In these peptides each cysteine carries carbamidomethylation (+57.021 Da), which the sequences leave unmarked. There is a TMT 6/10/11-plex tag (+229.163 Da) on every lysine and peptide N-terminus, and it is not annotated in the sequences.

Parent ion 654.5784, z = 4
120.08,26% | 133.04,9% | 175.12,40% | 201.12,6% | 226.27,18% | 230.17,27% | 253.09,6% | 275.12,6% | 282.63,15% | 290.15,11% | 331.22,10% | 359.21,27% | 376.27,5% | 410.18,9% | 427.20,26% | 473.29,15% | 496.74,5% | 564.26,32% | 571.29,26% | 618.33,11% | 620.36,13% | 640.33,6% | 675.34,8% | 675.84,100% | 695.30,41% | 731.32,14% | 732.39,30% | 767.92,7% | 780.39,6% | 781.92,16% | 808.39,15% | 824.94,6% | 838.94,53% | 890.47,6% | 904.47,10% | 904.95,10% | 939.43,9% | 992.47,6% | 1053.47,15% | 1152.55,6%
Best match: EPDCFKDIVNMLMHHDR
How sure: 99%
Calculated mass: 2614.2860 Da | Error: -0.6 ppm | Share of listed intensity explained: 87% | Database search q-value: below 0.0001 | Organism: Homo sapiens | Residues whose order the peaks leave open: P2-D3, F5-K6
Fragment assignments:
b7++	675.84
b10++	838.94
y5	695.30
y1	175.12
y4	564.26
b8++	732.39
intact tag	230.17
b1	359.21
y3	427.20
Imm-F	120.08
b3	571.29
b9++	781.92
y8	1053.47
y6	808.39
y4++	282.63
internal KD	473.29
b4	731.32
internal FKD	620.36
b6++	618.33
y2	290.15
a1	331.22
y7	939.43
Imm-C(cam)	133.04
y3-NH3	410.18
internal HD	253.09
internal DCFK	780.39
internal HH	275.12
internal PDCFKD	992.47

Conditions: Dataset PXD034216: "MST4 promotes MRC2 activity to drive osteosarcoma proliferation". The origin of the sample is Homo sapiens. Sample conditions: strain: SaOS-2; material: osteosarcoma cells; tmt mix: MST4 overexpression and empty vector control, three replicates each. Enzymatic digestion was performed using trypsin. Fragmentation by HCD; spectra measured on Orbitrap Fusion.